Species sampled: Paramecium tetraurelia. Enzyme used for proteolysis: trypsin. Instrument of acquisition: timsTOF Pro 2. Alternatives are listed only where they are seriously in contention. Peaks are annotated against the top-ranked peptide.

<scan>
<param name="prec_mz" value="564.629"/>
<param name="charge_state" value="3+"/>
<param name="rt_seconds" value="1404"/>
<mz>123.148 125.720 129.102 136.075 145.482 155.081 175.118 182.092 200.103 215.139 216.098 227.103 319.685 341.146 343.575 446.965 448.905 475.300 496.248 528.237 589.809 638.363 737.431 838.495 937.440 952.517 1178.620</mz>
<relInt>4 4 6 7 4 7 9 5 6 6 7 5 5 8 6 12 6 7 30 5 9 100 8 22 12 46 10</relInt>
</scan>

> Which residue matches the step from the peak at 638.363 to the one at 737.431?
That is a gap of 99.068, so it matches valine (V) (residue mass 99.068).

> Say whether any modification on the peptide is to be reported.
Nope.

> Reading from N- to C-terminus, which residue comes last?
Residue: arginine (R).

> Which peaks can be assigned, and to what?
y5 638.363
y8 952.517
b5-H2O 496.248
b9-H2O 937.440
y10 1178.620
y1 175.118
y10++ 589.809
int NPE 341.146
y6 737.431
y4 475.300
imm(Y) 136.075
int TN 216.098
b2 200.103
int PE 227.103
y5++ 319.685
b2-H2O 182.092

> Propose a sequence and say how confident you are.
QAVTNPENTVYATKR
P(correct): 99%

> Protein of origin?
Uncharacterized protein (GSPATT00026329001, A0EFB5), residues 83 to 97; the same sequence is also encoded elsewhere (other genes: 4).